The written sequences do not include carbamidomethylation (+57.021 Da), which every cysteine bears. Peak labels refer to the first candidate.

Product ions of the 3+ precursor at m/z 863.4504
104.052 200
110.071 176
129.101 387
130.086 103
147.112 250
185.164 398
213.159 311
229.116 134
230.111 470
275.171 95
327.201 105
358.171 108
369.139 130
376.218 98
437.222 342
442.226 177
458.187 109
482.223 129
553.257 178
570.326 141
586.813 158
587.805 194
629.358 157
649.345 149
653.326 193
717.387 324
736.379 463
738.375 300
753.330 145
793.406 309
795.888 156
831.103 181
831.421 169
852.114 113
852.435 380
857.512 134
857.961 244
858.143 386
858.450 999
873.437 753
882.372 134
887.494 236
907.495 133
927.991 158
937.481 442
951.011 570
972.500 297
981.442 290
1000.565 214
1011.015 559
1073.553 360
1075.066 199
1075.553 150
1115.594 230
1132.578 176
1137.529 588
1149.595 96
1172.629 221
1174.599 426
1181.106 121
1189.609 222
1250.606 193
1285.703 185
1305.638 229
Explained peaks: y1 +K = 147.112; y18^2 = 857.961; y19^2 +V = 907.495; y20^2 +S = 951.011; b2 +ID = 229.116; y1-H2O = 129.101; y1-NH3 = 130.086; imm M = 104.052
Assignment: IDMDNVSVGGSAQTTAALGLGVRPMK
ID confidence: strong
PTMs: none
Formula: C108H186N32O37S2
Theoretical neutral mass: 2587.3098 Da
Mass error: +7.6 ppm
Intensity explained: 12%
Bond coverage: 5 of 25
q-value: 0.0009
Protein match: TonB-dependent receptor (DWX27_23840, A0A3E4KRE7)
Location: 766-791
Species: Bacteroides intestinalis
Probably co-isolated: VLNDKFGILDGLMTTVHSTTATQK, charge 3, m/z 864.12; its peaks: b2 = 213.159; y2 = 275.171; b3 = 327.201; y3 = 376.218; b4 = 442.226; y6 = 649.345; b6 = 717.387; y7 = 736.379; y8 = 873.437; b8 = 887.494; y9 = 972.500; y10 = 1073.553; b11 = 1172.629; y11 = 1174.599; b12 = 1285.703; y12 = 1305.638

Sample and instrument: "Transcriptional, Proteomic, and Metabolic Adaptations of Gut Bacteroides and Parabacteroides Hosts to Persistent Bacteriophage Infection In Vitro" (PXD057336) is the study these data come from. Cleaved with trypsin. The mass spectrometer used was Orbitrap Exploris 480, with HCD as the fragmentation method.